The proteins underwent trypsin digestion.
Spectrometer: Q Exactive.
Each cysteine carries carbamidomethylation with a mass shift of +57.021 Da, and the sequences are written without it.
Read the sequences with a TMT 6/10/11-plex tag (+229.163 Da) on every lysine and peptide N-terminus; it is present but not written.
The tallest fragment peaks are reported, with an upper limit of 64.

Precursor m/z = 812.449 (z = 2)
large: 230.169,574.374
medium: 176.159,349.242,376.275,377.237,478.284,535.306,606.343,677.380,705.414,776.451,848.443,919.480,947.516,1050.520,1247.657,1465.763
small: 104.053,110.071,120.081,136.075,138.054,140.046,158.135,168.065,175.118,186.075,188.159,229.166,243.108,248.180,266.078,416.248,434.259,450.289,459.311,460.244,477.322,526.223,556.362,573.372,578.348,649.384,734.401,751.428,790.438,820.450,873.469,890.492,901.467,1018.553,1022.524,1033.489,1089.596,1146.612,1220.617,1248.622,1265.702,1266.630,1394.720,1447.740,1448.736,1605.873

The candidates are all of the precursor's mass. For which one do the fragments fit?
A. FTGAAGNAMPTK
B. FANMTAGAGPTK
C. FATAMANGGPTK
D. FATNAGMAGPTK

A, namely FTGAAGNAMPTK. Matched b and y fragment ions: 21 for A, 7 for B, 7 for C and 9 for D.

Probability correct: 0.99
Peak assignments:
* 104.05 = imm M
* 120.08 = imm F
* 230.17 = tag ion
* 243.11 = internal AGN
* 349.24 = a1
* 376.28 = y1
* 377.24 = b1
* 450.29 = a2
* 459.31 = y2-H2O
* 477.32 = y2
* 478.28 = b2
* 535.31 = b3
* 556.36 = y3-H2O
* 574.37 = y3
* 578.35 = a4
* 606.34 = b4
* 649.38 = a5
* 677.38 = b5
* 705.41 = y4
* 734.40 = b6
* 776.45 = y5
* 820.45 = a7
* 848.44 = b7
* 873.47 = y6-NH3
* 890.49 = y6
* 901.47 = b8-H2O
* 919.48 = b8
* 947.52 = y7
* 1018.55 = y8
* 1022.52 = a9
* 1033.49 = b9-NH3
* 1050.52 = b9
* 1089.60 = y9
* 1146.61 = y10
* 1247.66 = y11
* 1248.62 = b11